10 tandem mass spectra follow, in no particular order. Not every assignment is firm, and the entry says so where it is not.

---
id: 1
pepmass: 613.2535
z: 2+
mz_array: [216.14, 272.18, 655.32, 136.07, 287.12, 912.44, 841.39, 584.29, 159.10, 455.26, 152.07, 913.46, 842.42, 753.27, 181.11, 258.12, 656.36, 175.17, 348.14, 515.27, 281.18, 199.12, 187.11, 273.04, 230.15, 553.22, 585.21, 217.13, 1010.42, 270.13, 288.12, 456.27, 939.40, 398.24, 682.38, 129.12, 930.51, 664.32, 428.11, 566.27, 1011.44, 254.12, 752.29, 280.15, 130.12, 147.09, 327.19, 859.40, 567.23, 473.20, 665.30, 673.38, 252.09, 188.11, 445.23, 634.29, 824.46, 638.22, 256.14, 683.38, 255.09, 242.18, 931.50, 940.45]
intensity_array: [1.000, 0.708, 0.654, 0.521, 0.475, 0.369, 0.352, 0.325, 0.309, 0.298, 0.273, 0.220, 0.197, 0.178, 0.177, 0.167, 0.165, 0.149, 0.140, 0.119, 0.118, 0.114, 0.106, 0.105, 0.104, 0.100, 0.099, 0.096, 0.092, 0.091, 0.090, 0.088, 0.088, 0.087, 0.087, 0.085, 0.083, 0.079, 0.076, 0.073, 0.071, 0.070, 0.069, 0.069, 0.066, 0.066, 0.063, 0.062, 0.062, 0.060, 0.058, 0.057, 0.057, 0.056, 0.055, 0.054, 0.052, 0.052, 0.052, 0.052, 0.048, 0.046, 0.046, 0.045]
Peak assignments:
175.17,y1 +R
272.18,y2 +P
553.22,y5 +GGS[+79.9663]
682.38,y6 +E
753.27,y7 +A
939.40,y8 +W
1010.42,y9 +A
216.14,b2 +SQ
287.12,b3 +A
473.20,b4 +W
673.38,b6 +AE
254.12,y2-H2O
398.24,y4-H3PO4
584.29,y6-H3PO4
664.32,y6-H2O
655.32,y7-H3PO4
841.39,y8-H3PO4
912.44,y9-H3PO4
199.12,b2-NH3
270.13,b3-NH3
445.23,a4
455.26,y5-H3PO4 or b4-H2O
159.10,W immonium
585.21,y6-H3PO4 iso1
656.36,y7-H3PO4 iso1
842.42,y8-H3PO4 iso1
913.46,y9-H3PO4 iso1
940.45,y8 iso1
1011.44,y9 iso1
Rank 1: SQAWAEGGS[+79.9663]PR
Conf.: 99%
Other contenders: none close

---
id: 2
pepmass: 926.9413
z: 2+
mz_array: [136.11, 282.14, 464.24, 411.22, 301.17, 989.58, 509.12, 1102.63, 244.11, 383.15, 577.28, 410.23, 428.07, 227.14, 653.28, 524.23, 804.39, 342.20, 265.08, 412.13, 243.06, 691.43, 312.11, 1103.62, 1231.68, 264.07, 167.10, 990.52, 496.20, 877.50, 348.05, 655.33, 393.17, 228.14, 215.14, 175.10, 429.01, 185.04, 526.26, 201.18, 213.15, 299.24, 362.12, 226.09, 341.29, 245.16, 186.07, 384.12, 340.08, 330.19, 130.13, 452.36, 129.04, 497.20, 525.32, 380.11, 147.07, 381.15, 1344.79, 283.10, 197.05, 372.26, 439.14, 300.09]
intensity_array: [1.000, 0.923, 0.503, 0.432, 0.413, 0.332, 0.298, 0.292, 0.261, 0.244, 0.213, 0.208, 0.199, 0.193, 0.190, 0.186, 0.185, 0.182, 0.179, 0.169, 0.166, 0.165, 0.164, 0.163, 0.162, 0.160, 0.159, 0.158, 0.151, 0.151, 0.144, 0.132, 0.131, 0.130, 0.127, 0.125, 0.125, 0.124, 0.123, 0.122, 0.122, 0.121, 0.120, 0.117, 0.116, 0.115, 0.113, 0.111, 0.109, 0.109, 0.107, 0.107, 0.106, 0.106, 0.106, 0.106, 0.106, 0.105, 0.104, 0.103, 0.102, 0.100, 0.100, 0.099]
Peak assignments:
147.07,y1 +K
244.11,y2 +P
301.17,y3 +G
464.24,y4 +Y
577.28,y5 +I
691.43,y6 +N
804.39,y7 +L
989.58,y9 +GQ
1102.63,y10 +L
1231.68,y11 +E
1344.79,y12 +L
265.08,b2 +S[+79.9663]P
380.11,b3 +D
509.12,b4 +E
129.04,y1-H2O
130.13,y1-NH3
226.09,y2-H2O
227.14,y2-NH3
167.10,b2-H3PO4
282.14,b3-H3PO4
362.12,b3-H2O
411.22,b4-H3PO4
524.23,b5-H3PO4
653.28,b6-H3PO4
136.11,Y immonium
412.13,b4-H3PO4 iso1
990.52,y9 iso1
1103.62,y10 iso1
Rank 1: S[+79.9663]PDELELGQLNIYGPK
Conf.: 99%
Other contenders: none close

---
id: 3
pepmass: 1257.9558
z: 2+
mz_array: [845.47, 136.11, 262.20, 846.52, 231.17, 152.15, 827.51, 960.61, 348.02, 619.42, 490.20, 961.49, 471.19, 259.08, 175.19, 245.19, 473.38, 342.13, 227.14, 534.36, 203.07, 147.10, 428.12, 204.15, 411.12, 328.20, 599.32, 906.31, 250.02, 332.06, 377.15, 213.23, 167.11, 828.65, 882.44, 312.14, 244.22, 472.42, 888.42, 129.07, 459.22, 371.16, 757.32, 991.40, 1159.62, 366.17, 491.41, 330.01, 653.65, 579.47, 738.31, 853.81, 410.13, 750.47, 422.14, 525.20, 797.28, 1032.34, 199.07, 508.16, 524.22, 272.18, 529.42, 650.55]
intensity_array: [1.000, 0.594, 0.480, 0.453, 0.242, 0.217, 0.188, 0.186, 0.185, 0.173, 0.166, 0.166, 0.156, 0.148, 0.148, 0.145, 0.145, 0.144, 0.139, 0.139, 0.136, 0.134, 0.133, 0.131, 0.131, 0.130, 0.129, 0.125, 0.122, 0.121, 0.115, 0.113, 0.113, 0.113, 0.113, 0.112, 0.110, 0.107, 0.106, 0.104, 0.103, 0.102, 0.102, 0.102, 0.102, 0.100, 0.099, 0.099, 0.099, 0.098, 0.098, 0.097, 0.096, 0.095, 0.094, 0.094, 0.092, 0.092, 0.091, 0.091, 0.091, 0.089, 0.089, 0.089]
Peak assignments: none made
Rank 1: none found

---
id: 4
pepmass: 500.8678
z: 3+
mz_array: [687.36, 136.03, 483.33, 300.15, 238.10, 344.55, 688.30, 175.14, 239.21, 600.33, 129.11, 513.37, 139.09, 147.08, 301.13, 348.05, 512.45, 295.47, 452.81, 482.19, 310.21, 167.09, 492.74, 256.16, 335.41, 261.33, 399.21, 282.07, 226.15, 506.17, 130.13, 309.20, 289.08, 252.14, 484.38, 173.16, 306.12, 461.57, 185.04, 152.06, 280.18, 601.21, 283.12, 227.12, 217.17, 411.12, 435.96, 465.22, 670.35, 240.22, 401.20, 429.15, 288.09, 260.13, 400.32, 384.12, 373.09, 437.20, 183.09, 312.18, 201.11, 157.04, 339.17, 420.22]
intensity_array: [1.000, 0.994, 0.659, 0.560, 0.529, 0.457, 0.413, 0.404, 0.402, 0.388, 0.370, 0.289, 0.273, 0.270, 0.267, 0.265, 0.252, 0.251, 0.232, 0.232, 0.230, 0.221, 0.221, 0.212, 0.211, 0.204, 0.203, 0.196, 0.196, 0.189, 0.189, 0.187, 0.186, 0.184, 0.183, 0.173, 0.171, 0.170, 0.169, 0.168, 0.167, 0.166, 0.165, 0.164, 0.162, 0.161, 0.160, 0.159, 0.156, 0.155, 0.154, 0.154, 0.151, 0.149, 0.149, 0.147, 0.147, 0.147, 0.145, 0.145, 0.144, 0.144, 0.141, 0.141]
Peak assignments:
175.14,y1 +R
312.18,y2 +H
399.21,y3 +S
513.37,y4 +N
600.33,y5 +S
687.36,y6 +S
344.55,y6++
300.15,y8+++ +PI
167.09,b2-H3PO4
238.10,b3-H3PO4
339.17,b4-H3PO4
506.17,b5-H3PO4
601.21,y5 iso1
688.30,y6 iso1
Rank 1: S[+79.9663]PATS[+79.9663]PISSNSHR
Conf.: 75%
Other contenders: SPAT[+79.9663]S[+79.9663]PISSNSHR (prob. 10%); S[+79.9663]PAT[+79.9663]SPISSNSHR (prob. 10%)

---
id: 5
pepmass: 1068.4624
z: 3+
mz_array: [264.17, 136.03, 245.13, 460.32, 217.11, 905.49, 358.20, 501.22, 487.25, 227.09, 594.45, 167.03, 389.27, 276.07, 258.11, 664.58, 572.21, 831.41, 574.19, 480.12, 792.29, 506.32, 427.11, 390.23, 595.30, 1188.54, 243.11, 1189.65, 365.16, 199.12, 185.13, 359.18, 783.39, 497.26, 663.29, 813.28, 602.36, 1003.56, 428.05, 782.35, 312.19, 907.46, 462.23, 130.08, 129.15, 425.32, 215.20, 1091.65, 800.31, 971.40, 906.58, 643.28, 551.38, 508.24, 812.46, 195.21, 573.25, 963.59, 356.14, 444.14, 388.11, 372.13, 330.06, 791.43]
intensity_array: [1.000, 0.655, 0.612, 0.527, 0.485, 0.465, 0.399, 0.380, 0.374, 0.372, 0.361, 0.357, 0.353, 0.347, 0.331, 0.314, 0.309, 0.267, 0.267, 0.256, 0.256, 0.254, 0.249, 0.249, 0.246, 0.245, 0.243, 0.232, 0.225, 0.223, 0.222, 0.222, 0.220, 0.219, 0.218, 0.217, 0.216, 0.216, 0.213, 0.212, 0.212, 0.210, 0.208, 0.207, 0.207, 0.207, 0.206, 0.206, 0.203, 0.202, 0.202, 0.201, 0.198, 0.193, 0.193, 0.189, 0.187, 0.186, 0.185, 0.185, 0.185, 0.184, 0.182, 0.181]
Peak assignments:
276.07,y2 +EK
389.27,y3 +L
195.21,y3++
460.32,y4 +A
831.41,y7 +EEL
1091.65,y9 +EM
1188.54,y10 +P
243.11,b2 +LE
330.06,b3 +S
427.11,b4 +P
129.15,y1-H2O
130.08,y1-NH3
372.13,y3-NH3
312.19,b3-H2O
506.32,b5-H2O
905.49,b9-H2O
215.20,a2
791.43,b8-H2O or y13-H3PO4++
906.58,b9-H2O iso1
1189.65,y10 iso1
Rank 1: LESPPPSTNPFLEDET[+79.9663]T[+79.9663]PEMEELALEK
Conf.: 25%
Other contenders: LESPPPS[+79.9663]TNPFLEDETT[+79.9663]PEMEELALEK (prob. 15%); LESPPPS[+79.9663]TNPFLEDET[+79.9663]TPEMEELALEK (prob. 10%); LESPPPST[+79.9663]NPFLEDETT[+79.9663]PEMEELALEK (prob. 10%)

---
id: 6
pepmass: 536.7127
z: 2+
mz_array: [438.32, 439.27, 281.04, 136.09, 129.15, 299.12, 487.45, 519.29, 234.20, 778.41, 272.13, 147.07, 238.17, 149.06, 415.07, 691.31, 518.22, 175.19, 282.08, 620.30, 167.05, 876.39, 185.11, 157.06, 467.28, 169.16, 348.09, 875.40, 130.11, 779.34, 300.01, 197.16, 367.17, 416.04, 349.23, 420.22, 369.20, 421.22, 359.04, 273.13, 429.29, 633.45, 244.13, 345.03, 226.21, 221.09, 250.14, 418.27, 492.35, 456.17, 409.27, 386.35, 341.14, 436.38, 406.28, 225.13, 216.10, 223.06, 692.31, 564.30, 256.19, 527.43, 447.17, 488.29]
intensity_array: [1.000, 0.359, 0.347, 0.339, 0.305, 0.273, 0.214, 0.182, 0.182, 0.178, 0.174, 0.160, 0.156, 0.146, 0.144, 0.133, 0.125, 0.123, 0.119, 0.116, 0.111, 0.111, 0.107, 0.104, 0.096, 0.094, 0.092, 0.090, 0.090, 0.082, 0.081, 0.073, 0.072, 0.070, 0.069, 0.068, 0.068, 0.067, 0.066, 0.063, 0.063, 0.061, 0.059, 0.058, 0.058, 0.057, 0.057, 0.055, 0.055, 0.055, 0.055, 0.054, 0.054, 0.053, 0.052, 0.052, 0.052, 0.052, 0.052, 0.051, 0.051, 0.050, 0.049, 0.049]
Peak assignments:
147.07,y1 +K
234.20,y2 +S
436.38,y4 +SD
876.39,y8
487.45,y9++ +P
197.16,b2 +VP
129.15,y1-H2O
216.10,y2-H2O
418.27,y4-H2O
620.30,y6-H3PO4
691.31,y7-H3PO4
778.41,y8-H3PO4
875.40,y9-H3PO4
438.32,y9-H3PO4++
169.16,a2
256.19,a3
692.31,y7-H3PO4 iso1
779.34,y8-H3PO4 iso1
Rank 1: VPSAS[+79.9663]DSDSK
Conf.: 60%
Other contenders: VPS[+79.9663]ASDSDSK (prob. 25%); VPSASDS[+79.9663]DSK (prob. 15%)

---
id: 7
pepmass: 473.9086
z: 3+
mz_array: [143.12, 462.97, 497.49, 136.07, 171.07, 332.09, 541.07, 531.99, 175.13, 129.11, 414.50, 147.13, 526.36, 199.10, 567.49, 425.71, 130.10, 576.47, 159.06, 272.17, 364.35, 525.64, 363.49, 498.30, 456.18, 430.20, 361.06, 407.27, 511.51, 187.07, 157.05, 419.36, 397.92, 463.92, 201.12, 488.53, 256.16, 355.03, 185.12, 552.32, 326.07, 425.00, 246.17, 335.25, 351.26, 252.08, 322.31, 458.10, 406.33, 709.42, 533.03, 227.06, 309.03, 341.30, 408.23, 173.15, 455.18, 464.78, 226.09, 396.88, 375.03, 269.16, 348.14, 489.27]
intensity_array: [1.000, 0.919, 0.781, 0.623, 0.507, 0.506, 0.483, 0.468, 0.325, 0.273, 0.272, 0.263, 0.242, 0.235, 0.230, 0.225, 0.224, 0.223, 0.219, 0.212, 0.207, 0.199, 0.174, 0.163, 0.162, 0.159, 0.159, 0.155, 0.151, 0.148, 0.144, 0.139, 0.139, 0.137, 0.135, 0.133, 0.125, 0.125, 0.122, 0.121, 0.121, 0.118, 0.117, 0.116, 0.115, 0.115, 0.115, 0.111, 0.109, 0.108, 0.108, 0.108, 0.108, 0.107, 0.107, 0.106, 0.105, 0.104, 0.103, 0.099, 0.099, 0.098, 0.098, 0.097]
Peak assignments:
175.13,y1 +R
272.17,y2 +P
414.50,y8++
462.97,y9++ +P
171.07,b2 +GL
143.12,a2
541.07,y4 or y11-H3PO4++
Rank 1: GLASS[+79.9663]PTGGALRPR
Conf.: 80%
Other contenders: GLAS[+79.9663]SPTGGALRPR (prob. 20%)

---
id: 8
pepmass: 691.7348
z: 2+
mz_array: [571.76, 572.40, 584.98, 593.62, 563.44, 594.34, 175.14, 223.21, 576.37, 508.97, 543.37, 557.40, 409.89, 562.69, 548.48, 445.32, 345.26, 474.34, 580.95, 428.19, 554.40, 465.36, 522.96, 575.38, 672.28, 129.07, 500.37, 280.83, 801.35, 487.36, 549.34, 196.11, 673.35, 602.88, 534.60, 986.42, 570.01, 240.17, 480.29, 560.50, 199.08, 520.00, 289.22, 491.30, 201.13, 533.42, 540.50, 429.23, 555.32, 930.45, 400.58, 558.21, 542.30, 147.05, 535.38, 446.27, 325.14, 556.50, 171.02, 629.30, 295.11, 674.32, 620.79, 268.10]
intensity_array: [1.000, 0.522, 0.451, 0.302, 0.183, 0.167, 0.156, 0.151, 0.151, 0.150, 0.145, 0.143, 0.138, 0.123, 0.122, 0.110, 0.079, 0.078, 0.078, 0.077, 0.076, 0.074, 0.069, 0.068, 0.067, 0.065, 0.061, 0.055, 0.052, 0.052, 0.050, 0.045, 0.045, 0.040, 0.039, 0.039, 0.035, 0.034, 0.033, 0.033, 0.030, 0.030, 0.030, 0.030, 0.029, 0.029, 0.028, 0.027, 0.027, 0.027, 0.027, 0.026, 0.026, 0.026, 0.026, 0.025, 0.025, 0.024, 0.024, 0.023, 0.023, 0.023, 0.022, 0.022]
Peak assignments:
175.14,y1 +R
445.32,y3 +NR
409.89,y6++ +EED
428.19,y3-NH3
542.30,y4-H2O
543.37,y4-NH3
672.28,y5-NH3
801.35,y6-NH3
930.45,y7-NH3
508.97,y8-H3PO4++
171.02,b2-H3PO4
429.23,y3-NH3 iso1
446.27,y3 iso1
Rank 1: TS[+79.9663]S[+79.9663]EEEDNRR
Conf.: 65%
Other contenders: T[+79.9663]SS[+79.9663]EEEDNRR (prob. 30%)

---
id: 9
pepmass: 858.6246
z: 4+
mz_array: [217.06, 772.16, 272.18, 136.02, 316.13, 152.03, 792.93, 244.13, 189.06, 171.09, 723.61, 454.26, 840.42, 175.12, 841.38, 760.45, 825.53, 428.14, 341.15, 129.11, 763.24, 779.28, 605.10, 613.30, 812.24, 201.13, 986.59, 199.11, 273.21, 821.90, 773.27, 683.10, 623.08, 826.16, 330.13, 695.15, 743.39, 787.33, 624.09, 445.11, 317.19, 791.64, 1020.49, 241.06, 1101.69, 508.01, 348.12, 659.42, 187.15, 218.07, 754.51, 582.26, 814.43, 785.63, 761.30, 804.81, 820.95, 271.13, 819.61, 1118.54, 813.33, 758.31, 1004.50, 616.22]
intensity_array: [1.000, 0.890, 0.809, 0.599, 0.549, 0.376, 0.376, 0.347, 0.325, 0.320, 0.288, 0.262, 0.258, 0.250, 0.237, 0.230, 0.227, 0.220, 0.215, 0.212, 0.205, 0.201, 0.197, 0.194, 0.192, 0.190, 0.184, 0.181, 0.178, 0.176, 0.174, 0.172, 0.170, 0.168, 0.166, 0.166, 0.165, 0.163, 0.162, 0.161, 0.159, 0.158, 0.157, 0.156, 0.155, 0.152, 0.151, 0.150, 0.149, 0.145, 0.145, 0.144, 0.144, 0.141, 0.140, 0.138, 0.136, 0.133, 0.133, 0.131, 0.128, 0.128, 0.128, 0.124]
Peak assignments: none made
Rank 1: none found

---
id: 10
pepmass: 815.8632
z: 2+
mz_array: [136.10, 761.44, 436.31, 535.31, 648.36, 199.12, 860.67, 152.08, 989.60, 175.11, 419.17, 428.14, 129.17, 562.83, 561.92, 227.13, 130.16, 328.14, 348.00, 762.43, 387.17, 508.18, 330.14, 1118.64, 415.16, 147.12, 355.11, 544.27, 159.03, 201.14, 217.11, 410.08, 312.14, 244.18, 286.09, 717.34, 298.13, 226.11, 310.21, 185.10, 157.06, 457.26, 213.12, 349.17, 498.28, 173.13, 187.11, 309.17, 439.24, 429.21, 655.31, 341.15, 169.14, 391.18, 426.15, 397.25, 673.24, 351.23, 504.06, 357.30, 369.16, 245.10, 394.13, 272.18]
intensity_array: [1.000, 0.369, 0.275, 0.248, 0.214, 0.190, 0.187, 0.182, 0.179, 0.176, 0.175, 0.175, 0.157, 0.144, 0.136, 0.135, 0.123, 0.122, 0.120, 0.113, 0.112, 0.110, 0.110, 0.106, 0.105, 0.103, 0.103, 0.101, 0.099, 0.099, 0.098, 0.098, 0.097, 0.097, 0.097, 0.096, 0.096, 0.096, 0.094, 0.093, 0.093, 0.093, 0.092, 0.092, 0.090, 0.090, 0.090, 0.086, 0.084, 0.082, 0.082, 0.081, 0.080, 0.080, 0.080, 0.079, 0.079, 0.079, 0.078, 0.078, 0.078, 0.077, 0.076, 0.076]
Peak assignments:
175.11,y1 +R
349.17,y3 +SS
436.31,y4 +S
535.31,y5 +V
648.36,y6 +L
761.44,y7 +L
860.67,y8 +V
989.60,y9 +E
1118.64,y10 +E
217.11,b2 +SE
157.06,y1-H2O
244.18,y2-H2O
419.17,y4-NH3
199.12,b2-H2O
286.09,b3-H3PO4
415.16,b4-H3PO4
544.27,b5-H3PO4
673.24,b6-H3PO4
762.43,y7 iso1
Rank 1: SES[+79.9663]EEEVLLVSSSR
Conf.: 80%
Other contenders: S[+79.9663]ESEEEVLLVSSSR (prob. 20%)

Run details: The sample is from Mus musculus. These spectra were measured on Orbitrap Fusion Lumos. Fragment masses are of low resolution, good to about 0.5 m/z.